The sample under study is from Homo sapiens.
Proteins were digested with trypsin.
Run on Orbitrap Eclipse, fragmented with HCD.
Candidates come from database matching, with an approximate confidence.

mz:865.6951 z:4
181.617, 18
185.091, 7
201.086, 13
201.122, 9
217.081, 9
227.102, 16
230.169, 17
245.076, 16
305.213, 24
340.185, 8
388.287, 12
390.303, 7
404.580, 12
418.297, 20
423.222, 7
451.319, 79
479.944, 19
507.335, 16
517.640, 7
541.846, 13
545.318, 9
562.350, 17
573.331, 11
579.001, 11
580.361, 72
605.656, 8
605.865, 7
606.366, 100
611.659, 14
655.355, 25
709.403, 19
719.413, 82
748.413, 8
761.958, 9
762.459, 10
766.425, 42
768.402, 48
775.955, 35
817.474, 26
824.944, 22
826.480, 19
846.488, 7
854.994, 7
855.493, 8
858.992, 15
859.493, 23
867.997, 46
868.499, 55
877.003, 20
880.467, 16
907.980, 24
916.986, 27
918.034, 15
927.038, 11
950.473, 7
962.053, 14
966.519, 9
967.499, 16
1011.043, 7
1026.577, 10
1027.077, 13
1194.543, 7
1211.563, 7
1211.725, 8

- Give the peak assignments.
  internal AE = 201.09, internal TV = 201.12, internal ES = 217.08, internal EP = 227.10, internal DE = 245.08, tag ion = 305.21, internal PEL = 340.19, a1 = 390.30, b1 = 418.30, y1 = 451.32, b3^2 = 507.34, b4-H3PO4^2 = 541.85, y2-H2O = 562.35, y2 = 580.36, b5-H3PO4^2 = 606.37, b5^2 = 655.36, y3 = 709.40, b7-H3PO4^2 = 719.41, y4-H2O = 748.41, y4 = 766.43, b7^2 = 768.40, b8-H3PO4^2 = 775.96, b8^2 = 824.94, b9-H3PO4^2 = 826.48, b10-H3PO4^2 = 877.00, y5 = 880.47, b10-H2O^2 = 916.99, y6-NH3 = 950.47, b12-H3PO4^2 = 962.05, b11-H2O^2 = 966.52, y6 = 967.50, b12^2 = 1011.04, b13-H3PO4^2 = 1026.58, b13-H3PO4^2 isotope = 1027.08, y8-NH3 = 1194.54, y8 = 1211.56, b5-H3PO4 = 1211.73

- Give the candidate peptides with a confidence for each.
  (+304.21)-LYK(+304.21)S(+79.97)EPELTTVAEVDESNGEEK(+304.21)
Confidence: very strong

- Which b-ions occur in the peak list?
  b1, b3, b5, b7, b8 and b12.

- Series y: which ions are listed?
  y1, y2, y3, y4, y5, y6 and y8.

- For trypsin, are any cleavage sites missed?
  No cut occurred after K3, so the count is 1.